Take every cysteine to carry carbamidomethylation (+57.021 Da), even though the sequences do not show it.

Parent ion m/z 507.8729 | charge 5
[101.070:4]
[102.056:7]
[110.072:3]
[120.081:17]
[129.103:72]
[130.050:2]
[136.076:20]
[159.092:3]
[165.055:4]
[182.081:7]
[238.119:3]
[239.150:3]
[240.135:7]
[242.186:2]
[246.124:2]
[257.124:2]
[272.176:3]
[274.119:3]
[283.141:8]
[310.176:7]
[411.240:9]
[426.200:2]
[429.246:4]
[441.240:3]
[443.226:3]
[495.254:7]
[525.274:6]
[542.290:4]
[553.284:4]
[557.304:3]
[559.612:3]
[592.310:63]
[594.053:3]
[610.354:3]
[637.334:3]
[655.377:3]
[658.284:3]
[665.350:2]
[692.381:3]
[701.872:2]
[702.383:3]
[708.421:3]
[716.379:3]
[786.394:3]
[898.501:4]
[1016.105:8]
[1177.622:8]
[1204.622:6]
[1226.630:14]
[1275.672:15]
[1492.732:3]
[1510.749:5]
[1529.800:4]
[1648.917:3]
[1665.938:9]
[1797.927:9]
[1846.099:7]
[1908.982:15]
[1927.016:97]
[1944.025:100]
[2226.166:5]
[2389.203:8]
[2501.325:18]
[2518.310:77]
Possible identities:
- KEQGVLKDFLKNHKYDPGQKY, probability 0.90
Mods: none | Formula: C116H179N31O33 | Theoretical neutral mass: 2534.3282 Da | Precursor error: -0.0 ppm | Intensity explained: 56% | Measured neutral mass: 2534.328 Da
Fragment annotation: [(101.07, "Imm-Q"), (102.06, "Imm-E"), (110.07, "Imm-H"), (120.08, "Imm-F"), (136.08, "Imm-Y"), (182.08, "y1"), (240.14, "b2-H2O"), (242.19, "internal LK"), (283.14, "internal PGQ"), (310.18, "y2"), (426.20, "b4-NH3"), (441.24, "b8-NH3^2"), (443.23, "b4"), (495.25, "y4"), (525.27, "b5-NH3"), (542.29, "b5"), (592.31, "y5"), (655.38, "b6"), (665.35, "y16^3"), (692.38, "b12-NH3^2"), (898.50, "b8"), (1177.62, "b20^2"), (1648.92, "b14-NH3"), (1665.94, "b14"), (1927.02, "b16-NH3"), (1944.03, "b16"), (2226.17, "b19"), (2389.20, "y20-H2O")]

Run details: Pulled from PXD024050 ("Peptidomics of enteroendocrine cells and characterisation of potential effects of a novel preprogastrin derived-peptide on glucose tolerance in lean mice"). This sample is of Mus musculus origin. The peptides were measured without protease digestion. Acquired on Q Exactive.